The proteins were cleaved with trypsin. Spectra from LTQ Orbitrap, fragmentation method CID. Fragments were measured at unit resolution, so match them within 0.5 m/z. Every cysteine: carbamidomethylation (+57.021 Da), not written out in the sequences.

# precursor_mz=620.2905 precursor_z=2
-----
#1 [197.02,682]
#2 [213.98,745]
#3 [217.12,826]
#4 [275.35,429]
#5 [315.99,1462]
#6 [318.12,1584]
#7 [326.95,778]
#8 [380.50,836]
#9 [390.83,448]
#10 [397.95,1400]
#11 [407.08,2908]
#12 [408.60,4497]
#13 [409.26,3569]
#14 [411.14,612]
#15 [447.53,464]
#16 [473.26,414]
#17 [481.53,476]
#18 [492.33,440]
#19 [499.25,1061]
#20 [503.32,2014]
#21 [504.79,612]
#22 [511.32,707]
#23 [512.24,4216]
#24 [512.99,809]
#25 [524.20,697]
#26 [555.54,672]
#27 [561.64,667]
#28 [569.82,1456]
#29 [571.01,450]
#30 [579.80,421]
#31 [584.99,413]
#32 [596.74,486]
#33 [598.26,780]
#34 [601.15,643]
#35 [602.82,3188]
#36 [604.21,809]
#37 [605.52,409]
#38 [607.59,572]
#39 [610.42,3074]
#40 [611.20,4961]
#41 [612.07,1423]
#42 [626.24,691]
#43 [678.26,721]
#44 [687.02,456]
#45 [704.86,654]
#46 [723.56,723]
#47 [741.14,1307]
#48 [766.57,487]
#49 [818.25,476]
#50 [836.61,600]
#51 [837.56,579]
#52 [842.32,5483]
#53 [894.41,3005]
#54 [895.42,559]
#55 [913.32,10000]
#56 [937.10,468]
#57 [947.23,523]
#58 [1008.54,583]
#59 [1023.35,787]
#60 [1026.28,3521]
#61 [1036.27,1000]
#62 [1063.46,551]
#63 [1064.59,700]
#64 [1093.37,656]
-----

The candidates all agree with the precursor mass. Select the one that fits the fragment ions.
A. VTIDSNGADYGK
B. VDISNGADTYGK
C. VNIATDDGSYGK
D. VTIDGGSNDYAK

C, which is VNIATDDGSYGK.

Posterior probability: 0.90
Interpreted peaks: b2-NH3 197.02, b2 213.98, b3 326.95, b4 397.95, b5 499.25, prec-H2O++ 611.20, y6 626.24, y7 741.14, y8 842.32, y9 913.32, y10 1026.28, b10 1036.27, b11 1093.37